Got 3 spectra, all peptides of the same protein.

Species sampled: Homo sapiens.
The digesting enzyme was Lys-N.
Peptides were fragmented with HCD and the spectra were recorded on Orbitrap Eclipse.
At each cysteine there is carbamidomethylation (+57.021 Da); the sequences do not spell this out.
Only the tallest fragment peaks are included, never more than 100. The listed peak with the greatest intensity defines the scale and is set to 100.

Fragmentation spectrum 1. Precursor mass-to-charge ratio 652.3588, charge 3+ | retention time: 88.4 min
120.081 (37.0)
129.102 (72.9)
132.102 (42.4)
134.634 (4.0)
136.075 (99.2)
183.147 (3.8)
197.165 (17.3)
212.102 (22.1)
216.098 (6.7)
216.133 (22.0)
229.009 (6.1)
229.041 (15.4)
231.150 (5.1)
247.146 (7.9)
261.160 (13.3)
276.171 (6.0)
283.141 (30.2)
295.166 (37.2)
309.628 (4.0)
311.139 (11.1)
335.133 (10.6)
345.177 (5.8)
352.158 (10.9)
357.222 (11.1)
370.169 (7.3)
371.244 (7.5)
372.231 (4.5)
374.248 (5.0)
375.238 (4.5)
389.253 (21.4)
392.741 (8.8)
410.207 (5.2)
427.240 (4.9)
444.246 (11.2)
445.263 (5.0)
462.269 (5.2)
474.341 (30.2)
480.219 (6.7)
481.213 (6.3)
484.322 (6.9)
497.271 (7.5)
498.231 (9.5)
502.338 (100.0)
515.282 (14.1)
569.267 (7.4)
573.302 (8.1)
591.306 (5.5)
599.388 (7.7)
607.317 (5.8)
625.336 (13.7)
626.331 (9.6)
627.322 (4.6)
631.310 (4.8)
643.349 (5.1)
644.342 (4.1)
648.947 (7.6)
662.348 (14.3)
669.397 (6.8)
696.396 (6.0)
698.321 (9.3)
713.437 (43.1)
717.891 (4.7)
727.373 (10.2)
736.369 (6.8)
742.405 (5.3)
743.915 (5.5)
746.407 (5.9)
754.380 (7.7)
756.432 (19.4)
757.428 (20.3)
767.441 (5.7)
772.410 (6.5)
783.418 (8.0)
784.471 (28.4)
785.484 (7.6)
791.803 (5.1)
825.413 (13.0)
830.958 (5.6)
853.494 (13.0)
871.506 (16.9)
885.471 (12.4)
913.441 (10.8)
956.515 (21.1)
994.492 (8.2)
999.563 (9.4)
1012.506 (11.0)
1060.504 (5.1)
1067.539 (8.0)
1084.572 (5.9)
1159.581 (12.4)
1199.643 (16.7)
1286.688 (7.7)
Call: KFLIPNASQAESKVFYL
Match probability: 0.99
Peak annotations:
mz,ion
132.102,y1 +L
295.166,y2 +Y
669.397,y5 +KVF
756.432,y6 +S
885.471,y7 +E
956.515,y8 +A
1084.572,y9 +Q
727.373,y13 2+
276.171,b2 +KF
389.253,b3 +L
502.338,b4 +I
599.388,b5 +P
713.437,b6 +N
357.222,b6 2+
784.471,b7 +A
392.741,b7 2+
871.506,b8 +S
999.563,b9 +Q
1199.643,b11 +AE
1286.688,b12 +S
757.428,b14 2+ +KV
830.958,b15 2+ +F
1067.539,y9-NH3
371.244,b3-H2O
372.231,b3-NH3
767.441,b7-NH3
853.494,b8-H2O
474.341,a4
212.102,internal PN
216.098,internal SQ
216.133,internal SK
247.146,internal VF
261.160,internal FL
283.141,internal PNA
311.139,internal FY
345.177,internal ESK
374.248,internal FLI
375.238,internal KVF
410.207,internal VFY
444.246,internal ESKV
462.269,internal SKVF
498.231,internal PNASQ
569.267,internal PNASQA
120.081,immonium F
136.075,immonium Y

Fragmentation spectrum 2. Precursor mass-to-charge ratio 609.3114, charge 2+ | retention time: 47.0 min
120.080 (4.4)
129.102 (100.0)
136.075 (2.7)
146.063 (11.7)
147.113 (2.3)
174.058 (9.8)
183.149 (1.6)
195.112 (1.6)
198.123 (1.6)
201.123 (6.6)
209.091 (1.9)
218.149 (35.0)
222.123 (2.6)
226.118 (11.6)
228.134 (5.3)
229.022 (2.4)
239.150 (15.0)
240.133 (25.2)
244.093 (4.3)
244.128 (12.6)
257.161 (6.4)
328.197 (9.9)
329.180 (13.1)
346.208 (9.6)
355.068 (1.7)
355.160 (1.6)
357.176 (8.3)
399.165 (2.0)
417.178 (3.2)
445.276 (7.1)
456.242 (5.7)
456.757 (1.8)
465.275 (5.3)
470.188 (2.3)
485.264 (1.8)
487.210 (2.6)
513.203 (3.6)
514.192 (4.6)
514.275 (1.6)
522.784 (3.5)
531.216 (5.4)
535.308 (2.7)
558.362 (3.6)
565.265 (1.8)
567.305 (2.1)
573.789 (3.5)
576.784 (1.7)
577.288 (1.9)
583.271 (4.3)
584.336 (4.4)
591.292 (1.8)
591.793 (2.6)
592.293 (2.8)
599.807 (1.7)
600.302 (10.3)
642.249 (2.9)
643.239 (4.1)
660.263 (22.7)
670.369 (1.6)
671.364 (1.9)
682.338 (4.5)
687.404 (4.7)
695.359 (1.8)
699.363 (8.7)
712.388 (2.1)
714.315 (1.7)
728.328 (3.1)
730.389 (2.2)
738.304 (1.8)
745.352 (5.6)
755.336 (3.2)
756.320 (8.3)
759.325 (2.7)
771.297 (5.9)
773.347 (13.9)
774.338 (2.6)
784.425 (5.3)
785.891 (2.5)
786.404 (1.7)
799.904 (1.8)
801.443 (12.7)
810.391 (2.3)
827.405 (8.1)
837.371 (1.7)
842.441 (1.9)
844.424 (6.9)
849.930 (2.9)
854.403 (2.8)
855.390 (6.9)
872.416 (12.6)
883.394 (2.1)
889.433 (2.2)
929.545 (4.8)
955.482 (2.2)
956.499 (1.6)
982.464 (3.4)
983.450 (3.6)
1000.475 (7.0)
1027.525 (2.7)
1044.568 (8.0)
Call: (+42.01)-MDKNELVQKA
Match probability: 0.99
Peak annotations:
mz,ion
218.149,y2 +KA
346.208,y3 +Q
445.276,y4 +V
558.362,y5 +L
687.404,y6 +E
801.443,y7 +N
929.545,y8 +K
465.275,y8 2+
1044.568,y9 +D
522.784,y9 2+
174.058,b1 +(+42.01)-M
417.178,b3 +DK
531.216,b4 +N
660.263,b5 +E
773.347,b6 +L
872.416,b7 +V
1000.475,b8 +Q
201.123,y2-NH3
328.197,y3-H2O
329.180,y3-NH3
670.369,y6-NH3
784.425,y7-NH3
456.757,y8-NH3 2+
1027.525,y9-NH3
514.275,y9-NH3 2+
399.165,b3-H2O
513.203,b4-H2O
514.192,b4-NH3
642.249,b5-H2O
643.239,b5-NH3
755.336,b6-H2O
756.320,b6-NH3
854.403,b7-H2O
855.390,b7-NH3
982.464,b8-H2O
983.450,b8-NH3
146.063,a1
745.352,a6
844.424,a7
600.302,parent-H2O 2+
228.134,internal VQ
244.093,internal NE
244.128,internal DK
257.161,internal QK
357.176,internal NEL
456.242,internal NELV
487.210,internal DKNE

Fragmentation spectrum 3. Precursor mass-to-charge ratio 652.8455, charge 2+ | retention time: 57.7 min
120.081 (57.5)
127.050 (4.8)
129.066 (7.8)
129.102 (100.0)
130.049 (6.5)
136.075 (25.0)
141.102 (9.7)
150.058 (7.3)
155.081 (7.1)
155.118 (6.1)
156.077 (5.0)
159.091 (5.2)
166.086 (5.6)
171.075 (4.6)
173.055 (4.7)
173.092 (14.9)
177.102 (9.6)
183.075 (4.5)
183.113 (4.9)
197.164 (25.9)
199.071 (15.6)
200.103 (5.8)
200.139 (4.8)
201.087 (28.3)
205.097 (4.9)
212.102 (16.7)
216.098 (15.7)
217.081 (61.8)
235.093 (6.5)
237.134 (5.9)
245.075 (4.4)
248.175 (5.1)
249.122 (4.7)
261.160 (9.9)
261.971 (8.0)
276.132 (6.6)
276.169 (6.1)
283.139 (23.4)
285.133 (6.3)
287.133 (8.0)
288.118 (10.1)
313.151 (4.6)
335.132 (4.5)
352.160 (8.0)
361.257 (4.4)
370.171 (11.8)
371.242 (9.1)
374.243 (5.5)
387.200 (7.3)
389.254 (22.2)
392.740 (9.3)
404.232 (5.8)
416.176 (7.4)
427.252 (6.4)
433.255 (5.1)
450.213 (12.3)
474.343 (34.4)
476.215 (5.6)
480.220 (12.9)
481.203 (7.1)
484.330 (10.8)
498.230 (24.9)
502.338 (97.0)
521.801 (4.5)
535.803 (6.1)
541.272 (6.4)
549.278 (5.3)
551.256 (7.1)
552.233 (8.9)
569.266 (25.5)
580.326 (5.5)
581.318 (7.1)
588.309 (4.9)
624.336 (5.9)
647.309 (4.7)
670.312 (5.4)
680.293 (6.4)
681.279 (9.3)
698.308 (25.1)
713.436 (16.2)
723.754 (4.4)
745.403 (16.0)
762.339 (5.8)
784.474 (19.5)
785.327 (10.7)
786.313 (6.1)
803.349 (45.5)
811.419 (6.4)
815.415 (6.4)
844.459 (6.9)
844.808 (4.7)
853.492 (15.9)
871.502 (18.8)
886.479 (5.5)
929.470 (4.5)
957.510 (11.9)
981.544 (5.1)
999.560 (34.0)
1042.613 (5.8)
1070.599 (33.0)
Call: KFLIPNASQAES
Match probability: 0.99
Peak annotations:
mz,ion
235.093,y2 +ES
803.349,y8
276.169,b2 +KF
389.254,b3 +L
502.338,b4 +I
713.436,b6 +PN
784.474,b7 +A
392.740,b7 2+
871.502,b8 +S
999.560,b9 +Q
1070.599,b10 +A
535.803,b10 2+
217.081,y2-H2O
288.118,y3-H2O
416.176,y4-H2O
371.242,b3-H2O
484.330,b4-H2O
853.492,b8-H2O
427.252,b8-H2O 2+
981.544,b9-H2O
248.175,a2
361.257,a3
474.343,a4
283.139,internal PNA
287.133,internal ASQ
370.171,internal PNAS
374.243,internal FLI
498.230,internal PNASQ
569.266,internal PNASQA
120.081,immonium F

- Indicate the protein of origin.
  14-3-3 protein zeta/delta (YWHAZ, P63104).

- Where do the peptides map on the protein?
  MDKNELVQKA (1-10), KFLIPNASQAES (103-114), KFLIPNASQAESKVFYL (103-119).

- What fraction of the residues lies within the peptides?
  The peptides cover 27 of the 245 residues, i.e. 11%.